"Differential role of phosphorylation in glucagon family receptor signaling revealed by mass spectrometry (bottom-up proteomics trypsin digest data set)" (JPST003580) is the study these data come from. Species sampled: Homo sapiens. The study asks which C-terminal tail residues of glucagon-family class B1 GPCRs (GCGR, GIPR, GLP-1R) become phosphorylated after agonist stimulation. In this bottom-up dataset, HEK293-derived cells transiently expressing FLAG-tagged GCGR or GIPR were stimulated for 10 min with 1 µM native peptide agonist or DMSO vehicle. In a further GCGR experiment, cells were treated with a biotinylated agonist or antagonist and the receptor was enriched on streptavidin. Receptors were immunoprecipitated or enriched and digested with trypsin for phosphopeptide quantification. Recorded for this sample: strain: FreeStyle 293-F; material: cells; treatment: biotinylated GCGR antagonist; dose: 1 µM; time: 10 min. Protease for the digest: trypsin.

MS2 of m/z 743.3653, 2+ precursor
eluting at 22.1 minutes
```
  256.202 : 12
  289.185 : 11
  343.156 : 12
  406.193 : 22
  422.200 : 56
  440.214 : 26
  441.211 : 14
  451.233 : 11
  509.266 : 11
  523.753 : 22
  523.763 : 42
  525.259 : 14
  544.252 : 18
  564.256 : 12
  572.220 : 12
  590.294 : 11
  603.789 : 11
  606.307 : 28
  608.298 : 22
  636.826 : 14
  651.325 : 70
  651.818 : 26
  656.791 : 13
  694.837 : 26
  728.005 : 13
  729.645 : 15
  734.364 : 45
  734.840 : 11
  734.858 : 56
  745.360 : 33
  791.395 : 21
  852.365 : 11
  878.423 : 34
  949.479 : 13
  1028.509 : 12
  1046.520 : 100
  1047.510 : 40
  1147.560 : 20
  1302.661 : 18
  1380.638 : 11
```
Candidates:
1. PSGPTPASGQLSSGDK (99%)
PTMs: none
Molecular formula: C61H100N18O25
Theoretical neutral mass: 1484.7107 Da
Share of listed intensity explained: 62%
Backbone bonds with an ion: 9 of 15
Protein match: Nuclear pore complex protein Nup214 (NUP214, P35658)
Observed mass: 1484.716 Da
Order taken from the database: G3-P4, P6-A7, L11-S12, S13-K16
Fragment annotation:
406.193,y4
422.200,b5-H2O
440.214,b5
441.211,int PASGQ
523.763,y11++
590.294,b7-H2O
606.307,y6
608.298,b7
651.325,y14++
694.837,y15++
734.364,y7
734.858,prec-NH3++
791.395,y8
878.423,y9
1028.509,y11-H2O
1046.520,y11
1147.560,y12